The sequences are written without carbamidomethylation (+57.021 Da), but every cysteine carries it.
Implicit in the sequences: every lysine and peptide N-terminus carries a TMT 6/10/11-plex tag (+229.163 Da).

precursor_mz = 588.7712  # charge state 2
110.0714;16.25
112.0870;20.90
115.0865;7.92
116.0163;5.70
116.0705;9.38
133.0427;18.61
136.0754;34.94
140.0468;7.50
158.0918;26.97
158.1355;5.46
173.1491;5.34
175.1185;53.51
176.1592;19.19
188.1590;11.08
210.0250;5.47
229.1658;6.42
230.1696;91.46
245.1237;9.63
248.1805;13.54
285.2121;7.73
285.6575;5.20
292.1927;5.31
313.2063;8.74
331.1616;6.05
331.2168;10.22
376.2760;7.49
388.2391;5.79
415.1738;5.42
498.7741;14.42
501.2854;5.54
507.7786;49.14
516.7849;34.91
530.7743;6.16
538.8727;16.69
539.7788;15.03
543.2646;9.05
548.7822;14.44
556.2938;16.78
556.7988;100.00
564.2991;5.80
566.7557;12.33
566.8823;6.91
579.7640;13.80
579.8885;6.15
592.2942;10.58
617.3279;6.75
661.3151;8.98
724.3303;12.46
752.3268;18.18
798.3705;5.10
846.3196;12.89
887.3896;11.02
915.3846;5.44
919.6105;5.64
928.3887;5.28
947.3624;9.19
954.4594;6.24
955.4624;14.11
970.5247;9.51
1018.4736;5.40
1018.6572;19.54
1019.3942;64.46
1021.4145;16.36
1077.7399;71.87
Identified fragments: y1 175.12, y6 846.32, b1 331.22, b3 592.29, b4 752.33, b5 915.38, y1-NH3 158.09, y2-NH3 245.12, a3 564.30, a4 724.33, a5 887.39, precursor-H2O++ 579.76, immonium R-NH3 112.09, immonium C(cam) 133.04, immonium Y 136.08, intact tag 230.17
Best hit: TTCCYSR
Estimated probability: 95%
Molecular formula: C44[13C]4H78N13[15N]O16S2
Matched intensity: 33%
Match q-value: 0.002
Observed mass: 1175.528 Da

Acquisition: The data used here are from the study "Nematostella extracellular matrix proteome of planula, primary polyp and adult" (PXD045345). The sample analysed here came from Nematostella vectensis. The sample: material: decellularized mesoglea (extracellular matrix). Proteolytic enzyme: trypsin. Acquisition was done on Q Exactive.